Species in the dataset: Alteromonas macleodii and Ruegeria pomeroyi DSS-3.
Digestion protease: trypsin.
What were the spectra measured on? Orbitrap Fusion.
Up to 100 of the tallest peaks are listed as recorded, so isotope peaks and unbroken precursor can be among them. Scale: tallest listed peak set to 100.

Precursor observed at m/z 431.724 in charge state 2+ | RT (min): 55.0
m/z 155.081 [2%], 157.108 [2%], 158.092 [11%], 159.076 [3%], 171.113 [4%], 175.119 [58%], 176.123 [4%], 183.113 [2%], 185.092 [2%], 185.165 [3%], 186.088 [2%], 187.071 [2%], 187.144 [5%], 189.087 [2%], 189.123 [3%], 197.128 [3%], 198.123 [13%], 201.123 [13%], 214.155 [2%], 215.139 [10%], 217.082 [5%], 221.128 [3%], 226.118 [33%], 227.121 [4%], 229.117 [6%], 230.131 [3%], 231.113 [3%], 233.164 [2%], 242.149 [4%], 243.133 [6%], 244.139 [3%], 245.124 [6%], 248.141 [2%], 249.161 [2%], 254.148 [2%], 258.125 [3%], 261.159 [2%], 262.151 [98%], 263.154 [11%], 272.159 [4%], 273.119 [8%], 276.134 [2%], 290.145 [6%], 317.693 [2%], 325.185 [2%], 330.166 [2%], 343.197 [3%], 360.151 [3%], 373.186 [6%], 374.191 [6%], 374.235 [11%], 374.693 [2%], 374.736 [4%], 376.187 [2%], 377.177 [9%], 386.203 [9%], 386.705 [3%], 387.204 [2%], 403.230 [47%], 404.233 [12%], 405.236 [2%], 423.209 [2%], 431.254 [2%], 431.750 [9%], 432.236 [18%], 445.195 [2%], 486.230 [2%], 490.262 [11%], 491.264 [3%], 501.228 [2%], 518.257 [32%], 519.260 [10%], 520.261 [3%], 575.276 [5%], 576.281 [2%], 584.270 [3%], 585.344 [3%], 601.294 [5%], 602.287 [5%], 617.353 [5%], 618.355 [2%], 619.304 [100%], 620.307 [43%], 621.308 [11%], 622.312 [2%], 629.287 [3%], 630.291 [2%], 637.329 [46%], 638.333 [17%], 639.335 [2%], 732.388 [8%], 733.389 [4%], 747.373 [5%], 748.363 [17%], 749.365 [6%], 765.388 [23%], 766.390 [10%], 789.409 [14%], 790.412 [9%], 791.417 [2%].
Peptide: PQFLDSR
Match confidence: near certain, 99%
Mods: none
Chemical formula: C38H59N11O12
Backbone bonds with an ion: 6 of 6
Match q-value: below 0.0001
From protein: Histidinol dehydrogenase (hisD, Q5LL27)
Taxon: Ruegeria pomeroyi
Residues the ladder does not order: none
Peak identities:
262.151: y2
175.119: y1
637.329: y5
226.118: b2
765.388: y6
638.333: y5 isotope
748.363: y6-NH3
198.123: a2
201.123: int. LD-CO
158.092: y1-NH3
263.154: y2 isotope
490.262: y4
766.390: y6 isotope
377.177: y3
749.365: y6-NH3 isotope
245.124: y2-NH3
374.191: y6-H2O(2+)
229.117: int. LD
373.186: b3
747.373: y6-H2O
601.294: b5
176.123: y1 isotope
227.121: b2 isotope
360.151: y3-NH3
491.264: y4 isotope
584.270: b5-NH3
244.139: y2-H2O
233.164: int. FL-CO
423.209: parent-NH3(2+)
639.335: y5 2nd isotope
376.187: int. FLD
276.134: int. QF
374.693: y6-H2O(2+) isotope
157.108: y1-H2O
248.141: int. QF-CO
261.159: int. FL
Probably co-isolated: AGITDLDR/2 at m/z 430.73, with b3 242.149, y2 290.145, b4 343.197, y3 403.230, y4 518.257, y5 619.304, y6 732.388, y7 789.409